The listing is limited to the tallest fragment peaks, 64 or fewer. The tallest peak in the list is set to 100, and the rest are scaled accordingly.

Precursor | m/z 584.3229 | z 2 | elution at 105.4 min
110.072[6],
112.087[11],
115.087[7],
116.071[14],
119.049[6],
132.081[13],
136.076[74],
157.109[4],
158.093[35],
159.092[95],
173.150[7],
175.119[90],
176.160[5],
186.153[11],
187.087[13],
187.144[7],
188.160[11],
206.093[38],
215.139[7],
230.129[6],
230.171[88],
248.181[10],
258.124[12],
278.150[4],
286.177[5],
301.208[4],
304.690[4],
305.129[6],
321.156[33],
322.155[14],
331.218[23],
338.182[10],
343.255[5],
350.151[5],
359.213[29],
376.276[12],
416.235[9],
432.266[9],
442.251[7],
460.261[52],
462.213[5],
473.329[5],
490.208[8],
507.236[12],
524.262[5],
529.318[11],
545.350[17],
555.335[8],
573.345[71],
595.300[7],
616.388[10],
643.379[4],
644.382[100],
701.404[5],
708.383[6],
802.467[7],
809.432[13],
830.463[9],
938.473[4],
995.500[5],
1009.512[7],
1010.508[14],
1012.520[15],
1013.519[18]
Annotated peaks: 175.119 y1 +R, 338.182 y2 +Y, 524.262 y3 +W, 595.300 y4 +A, 708.383 y5 +L, 809.432 y6 +T, 359.213 b1 +(tmt)-E, 460.261 b2 +T, 573.345 b3 +L, 644.382 b4 +A, 830.463 b5 +W, 157.109 y1-H2O, 158.093 y1-NH3, 321.156 y2-NH3, 507.236 y3-NH3, 442.251 b2-H2O, 555.335 b3-H2O, 331.218 a1, 432.266 a2, 545.350 a3, 616.388 a4, 802.467 a5, 187.144 int. TL-CO, 215.139 int. TL, 230.129 int. AW-CO, 258.124 int. AW, 286.177 int. TLA, 322.155 int. WY-CO, 350.151 int. WY, 112.087 imm(R-NH3), 136.076 imm(Y), 159.092 imm(W), 230.171 tag ion
What it could be:
* (tmt)-ETLAWYR, near certain
Modifications: a TMT 6/10/11-plex tag on the N-terminus
Chemical formula: C52[13C]4H83N12[15N]O14
Calculated mass: 1166.6287 Da
Matched intensity: 75%
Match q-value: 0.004
Specificity: one end was not made by the enzyme
Stretches of unproven order: none

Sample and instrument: The sample is from Emiliania huxleyi. Digestion enzyme: trypsin. Fragmentation: HCD; instrument: Q Exactive HF.